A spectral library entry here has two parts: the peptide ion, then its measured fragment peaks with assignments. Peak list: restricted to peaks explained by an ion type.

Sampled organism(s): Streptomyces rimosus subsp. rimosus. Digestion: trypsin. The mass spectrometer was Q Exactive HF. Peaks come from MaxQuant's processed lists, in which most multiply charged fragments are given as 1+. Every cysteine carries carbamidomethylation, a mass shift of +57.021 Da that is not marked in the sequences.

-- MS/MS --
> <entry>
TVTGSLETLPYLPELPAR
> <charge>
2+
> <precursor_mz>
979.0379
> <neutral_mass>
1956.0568
1055.591: 1.000 (y9)
682.390: 0.225 (y6)
1269.725: 0.187 (y11)
1398.766: 0.156 (y12)
1168.677: 0.128 (y10)
173.129: 0.064 (a2)
456.295: 0.063 (y4)
343.209: 0.059 (y3)
201.124: 0.054 (b2)
1511.848: 0.053 (y13)
175.119: 0.053 (y1)
771.393: 0.044 (b8-H2O)
541.299: 0.043 (b6-H2O)
136.076: 0.039 (Y immonium)
341.183: 0.036 (b4-H2O)
795.477: 0.033 (y7)
670.341: 0.031 (b7-H2O)
1756.966: 0.030 (y16)
884.474: 0.029 (b9-H2O)
958.541: 0.028 (y8)
428.213: 0.024 (b5-H2O)
1655.906: 0.022 (y15)
246.108: 0.021 (internal TGS)
713.388: 0.020 (internal PYLPEL)
359.193: 0.020 (b4)
228.098: 0.017 (internal TGS-H2O)
1380.757: 0.016 (y12-H2O)
302.173: 0.015 (b3)
559.309: 0.014 (b6)
Estimated confidence: firm, 99%